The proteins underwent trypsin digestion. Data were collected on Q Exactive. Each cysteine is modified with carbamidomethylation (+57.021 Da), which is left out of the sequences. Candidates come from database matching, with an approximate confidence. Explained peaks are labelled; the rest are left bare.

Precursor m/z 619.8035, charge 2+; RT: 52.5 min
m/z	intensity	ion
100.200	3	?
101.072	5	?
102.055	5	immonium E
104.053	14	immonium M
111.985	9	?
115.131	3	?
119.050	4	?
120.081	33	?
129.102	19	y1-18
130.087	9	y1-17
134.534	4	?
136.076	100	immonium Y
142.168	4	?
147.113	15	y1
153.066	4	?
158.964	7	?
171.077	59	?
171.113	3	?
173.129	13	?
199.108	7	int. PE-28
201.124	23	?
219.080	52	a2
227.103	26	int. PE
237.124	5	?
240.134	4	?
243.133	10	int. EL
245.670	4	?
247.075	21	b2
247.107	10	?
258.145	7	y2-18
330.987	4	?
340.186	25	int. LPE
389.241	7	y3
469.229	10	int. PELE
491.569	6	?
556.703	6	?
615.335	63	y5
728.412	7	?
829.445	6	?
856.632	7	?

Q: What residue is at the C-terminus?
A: Lysine, i.e. K.

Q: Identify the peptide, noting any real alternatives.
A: DMYTLPELEK, probability 0.99

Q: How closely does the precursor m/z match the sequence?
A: We calculate m/z 619.8023, so the error is +1.9 ppm.

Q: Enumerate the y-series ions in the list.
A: y1, y3 and y5.

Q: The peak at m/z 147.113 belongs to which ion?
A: m/z 147.113 is y1: the last residue (K), charge 1+.

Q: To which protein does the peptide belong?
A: Glutamate--tRNA ligase (gltX, S5ZYS3, Treponema pedis), residues 290 to 299.